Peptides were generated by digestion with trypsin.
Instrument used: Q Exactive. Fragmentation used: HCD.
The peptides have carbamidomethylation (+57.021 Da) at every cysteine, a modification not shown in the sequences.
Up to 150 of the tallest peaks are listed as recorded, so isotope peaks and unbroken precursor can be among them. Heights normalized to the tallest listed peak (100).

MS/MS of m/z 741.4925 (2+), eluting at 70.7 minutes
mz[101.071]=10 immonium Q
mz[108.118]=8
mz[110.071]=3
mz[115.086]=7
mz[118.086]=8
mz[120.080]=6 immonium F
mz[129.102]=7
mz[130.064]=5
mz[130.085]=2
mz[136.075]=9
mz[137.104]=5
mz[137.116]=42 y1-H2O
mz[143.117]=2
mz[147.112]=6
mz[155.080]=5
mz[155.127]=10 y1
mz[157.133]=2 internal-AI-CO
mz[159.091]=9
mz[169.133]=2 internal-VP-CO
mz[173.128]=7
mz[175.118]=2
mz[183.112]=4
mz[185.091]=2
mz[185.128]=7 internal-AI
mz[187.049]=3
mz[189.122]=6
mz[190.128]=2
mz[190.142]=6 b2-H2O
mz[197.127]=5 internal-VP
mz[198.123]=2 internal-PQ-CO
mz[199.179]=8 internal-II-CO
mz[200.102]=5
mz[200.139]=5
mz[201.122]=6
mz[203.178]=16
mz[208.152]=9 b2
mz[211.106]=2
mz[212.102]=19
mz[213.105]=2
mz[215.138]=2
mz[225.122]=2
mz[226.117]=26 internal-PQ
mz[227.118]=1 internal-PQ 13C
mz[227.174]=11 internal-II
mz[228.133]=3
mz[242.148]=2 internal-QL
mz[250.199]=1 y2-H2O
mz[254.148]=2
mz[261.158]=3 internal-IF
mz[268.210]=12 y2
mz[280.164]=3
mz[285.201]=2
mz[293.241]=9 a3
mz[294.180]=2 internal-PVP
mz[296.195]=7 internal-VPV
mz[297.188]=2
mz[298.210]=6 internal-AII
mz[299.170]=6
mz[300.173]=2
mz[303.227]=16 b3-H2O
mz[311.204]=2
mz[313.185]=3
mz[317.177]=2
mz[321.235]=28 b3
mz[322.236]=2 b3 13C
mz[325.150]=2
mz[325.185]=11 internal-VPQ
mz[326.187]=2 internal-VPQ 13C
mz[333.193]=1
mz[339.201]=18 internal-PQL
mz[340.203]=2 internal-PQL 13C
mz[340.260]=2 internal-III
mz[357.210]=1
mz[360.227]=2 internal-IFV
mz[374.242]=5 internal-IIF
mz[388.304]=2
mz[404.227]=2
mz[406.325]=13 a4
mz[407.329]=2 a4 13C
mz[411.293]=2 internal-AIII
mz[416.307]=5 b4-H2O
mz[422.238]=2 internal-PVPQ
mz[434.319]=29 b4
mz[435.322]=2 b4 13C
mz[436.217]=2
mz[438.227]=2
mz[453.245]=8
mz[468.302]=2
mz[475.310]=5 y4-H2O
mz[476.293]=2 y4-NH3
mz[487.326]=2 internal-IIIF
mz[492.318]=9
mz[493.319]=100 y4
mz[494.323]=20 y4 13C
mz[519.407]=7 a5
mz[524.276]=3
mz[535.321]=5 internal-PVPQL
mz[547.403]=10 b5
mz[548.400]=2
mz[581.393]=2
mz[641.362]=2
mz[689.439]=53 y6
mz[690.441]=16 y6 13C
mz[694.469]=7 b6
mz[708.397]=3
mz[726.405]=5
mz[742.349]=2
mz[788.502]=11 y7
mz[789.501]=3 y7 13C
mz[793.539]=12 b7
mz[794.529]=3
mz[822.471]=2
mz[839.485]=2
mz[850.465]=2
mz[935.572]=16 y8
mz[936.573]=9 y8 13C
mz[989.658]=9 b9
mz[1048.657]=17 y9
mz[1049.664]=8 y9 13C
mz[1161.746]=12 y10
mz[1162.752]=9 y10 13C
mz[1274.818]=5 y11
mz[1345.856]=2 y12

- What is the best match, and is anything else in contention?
  K(+8)AIIIFVPVPQLK(+8) (prob. 0.99)